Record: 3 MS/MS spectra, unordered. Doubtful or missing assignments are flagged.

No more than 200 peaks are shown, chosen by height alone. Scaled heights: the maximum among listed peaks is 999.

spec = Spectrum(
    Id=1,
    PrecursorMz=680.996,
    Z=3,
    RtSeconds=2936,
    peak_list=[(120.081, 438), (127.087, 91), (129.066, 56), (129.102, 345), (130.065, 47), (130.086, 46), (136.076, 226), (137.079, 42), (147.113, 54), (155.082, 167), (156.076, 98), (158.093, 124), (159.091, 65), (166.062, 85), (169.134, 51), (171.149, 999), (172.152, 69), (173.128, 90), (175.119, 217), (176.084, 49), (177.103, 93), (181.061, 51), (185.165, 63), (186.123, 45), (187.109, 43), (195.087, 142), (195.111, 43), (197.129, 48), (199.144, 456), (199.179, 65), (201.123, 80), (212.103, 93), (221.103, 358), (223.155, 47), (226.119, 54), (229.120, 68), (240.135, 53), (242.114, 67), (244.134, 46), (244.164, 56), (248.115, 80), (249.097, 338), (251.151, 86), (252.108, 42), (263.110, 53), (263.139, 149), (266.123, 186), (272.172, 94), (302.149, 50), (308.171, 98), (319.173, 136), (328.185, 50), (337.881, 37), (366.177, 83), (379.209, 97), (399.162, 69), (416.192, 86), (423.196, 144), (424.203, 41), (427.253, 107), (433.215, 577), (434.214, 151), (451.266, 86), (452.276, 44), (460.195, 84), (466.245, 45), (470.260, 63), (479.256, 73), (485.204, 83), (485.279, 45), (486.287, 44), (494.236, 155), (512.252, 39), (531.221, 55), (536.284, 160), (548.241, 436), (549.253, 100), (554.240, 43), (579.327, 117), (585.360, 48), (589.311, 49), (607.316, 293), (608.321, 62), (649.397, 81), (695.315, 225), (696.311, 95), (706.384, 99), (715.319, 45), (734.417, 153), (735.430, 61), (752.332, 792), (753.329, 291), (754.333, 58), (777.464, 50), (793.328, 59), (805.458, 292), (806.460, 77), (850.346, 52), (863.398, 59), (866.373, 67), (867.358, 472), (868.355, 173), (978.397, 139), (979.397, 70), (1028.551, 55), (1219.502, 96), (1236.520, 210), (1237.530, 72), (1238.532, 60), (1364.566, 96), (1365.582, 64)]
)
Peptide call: VVIDLHGAPGSQN[+0.9840]GFDNSGR, probability 0.99
Calculated mass: 2039.9661 Da; Matched intensity: 62%
Peaks accounted for:
* 120.081 = Imm-F
* 127.087 = PG-CO internal
* 129.066 = GA internal
* 155.082 = PG internal
* 158.093 = y1-NH3+
* 171.149 = a2+
* 172.152 = a2+ 13C
* 175.119 = y1+
* 195.087 = HG internal
* 199.144 = b2+
* 201.123 = ID-CO internal
* 223.155 = LH-CO internal
* 226.119 = GAP internal
* 229.120 = ID internal
* 242.114 = PGS internal
* 251.151 = LH internal
* 266.123 = HGA internal
* 302.149 = y3-NH3+
* 308.171 = LHG internal
* 319.173 = y3+
* 328.185 = VID internal
* 366.177 = DLH internal
* 379.209 = LHGA internal
* 416.192 = y4-NH3+
* 423.196 = DLHG internal
* 424.203 = DLHG internal 13C
* 427.253 = b4+
* 433.215 = y4+
* 434.214 = y4+ 13C
* 531.221 = y5-NH3+
* 548.241 = y5+
* 695.315 = y6+
* 734.417 = b7+
* 752.332 = y7+
* 753.329 = y7+ 13C
* 754.333 = y7+ 13C2
* 777.464 = a8+
* 805.458 = b8+
* 806.460 = b8+ 13C
* 867.358 = y8+
* 868.355 = y8+ 13C
* 978.397 = y9-NH3+
* 979.397 = y9-NH3+ 13C
* 1028.551 = b11-H2O+
* 1219.502 = y12-NH3+
* 1236.520 = y12+
* 1237.530 = y12+ 13C
* 1238.532 = y12+ 13C2
* 1364.566 = y14+

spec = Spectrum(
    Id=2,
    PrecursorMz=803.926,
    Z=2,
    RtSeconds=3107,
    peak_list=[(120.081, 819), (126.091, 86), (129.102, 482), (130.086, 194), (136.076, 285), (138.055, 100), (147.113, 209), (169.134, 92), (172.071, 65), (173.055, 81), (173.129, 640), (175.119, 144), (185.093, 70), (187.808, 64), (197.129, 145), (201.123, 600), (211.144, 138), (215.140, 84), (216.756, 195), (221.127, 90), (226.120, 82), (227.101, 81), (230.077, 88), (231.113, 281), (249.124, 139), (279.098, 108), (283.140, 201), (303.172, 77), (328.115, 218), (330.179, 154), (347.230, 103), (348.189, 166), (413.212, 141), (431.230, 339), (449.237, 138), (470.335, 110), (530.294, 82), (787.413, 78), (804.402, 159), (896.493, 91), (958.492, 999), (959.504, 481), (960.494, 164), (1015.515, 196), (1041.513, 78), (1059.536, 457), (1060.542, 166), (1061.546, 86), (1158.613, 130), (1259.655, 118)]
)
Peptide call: SLFTVTPGSEQIRAT, probability 0.90
Calculated mass: 1605.8362 Da; Matched intensity: 58%; Peptide ends: one end was not made by the enzyme
Peaks accounted for:
* 120.081 = Imm-F
* 173.129 = a2+
* 201.123 = b2+
* 221.127 = FT-CO internal
* 231.113 = FT-H2O internal
* 249.124 = FT internal
* 330.179 = b3-H2O+
* 348.189 = b3+
* 431.230 = y8++
* 449.237 = b4+
* 530.294 = b5-H2O+
* 958.492 = y9+
* 959.504 = y9+ 13C
* 1041.513 = y10-H2O+
* 1059.536 = y10+
* 1060.542 = y10+ 13C
* 1061.546 = y10+ 13C2
* 1158.613 = y11+
* 1259.655 = y12+

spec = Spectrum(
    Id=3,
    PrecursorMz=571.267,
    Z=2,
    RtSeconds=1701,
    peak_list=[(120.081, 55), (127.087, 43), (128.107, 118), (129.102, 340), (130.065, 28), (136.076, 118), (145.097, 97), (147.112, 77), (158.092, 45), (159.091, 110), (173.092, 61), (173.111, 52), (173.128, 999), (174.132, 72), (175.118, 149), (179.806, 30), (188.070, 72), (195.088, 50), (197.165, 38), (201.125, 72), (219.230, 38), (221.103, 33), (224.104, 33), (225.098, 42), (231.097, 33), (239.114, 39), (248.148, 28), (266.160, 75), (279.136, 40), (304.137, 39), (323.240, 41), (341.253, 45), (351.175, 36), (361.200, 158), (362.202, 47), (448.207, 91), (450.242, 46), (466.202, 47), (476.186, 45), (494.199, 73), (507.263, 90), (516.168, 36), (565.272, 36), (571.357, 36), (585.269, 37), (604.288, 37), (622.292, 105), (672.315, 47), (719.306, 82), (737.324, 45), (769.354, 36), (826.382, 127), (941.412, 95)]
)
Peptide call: TVDGPSHKDW, probability 0.80
Peaks accounted for:
* 159.091 = Imm-W
* 173.128 = a2+
* 174.132 = a2+ 13C
* 201.125 = b2+
* 450.242 = PSHK internal
* 565.272 = PSHKD internal
* 585.269 = y4+
* 672.315 = y5+
* 769.354 = y6+
* 826.382 = y7+
* 941.412 = y8+

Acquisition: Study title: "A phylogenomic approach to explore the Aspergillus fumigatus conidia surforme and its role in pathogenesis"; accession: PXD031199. Protease for the digest: trypsin. The experiment used Q Exactive HF as its mass spectrometer.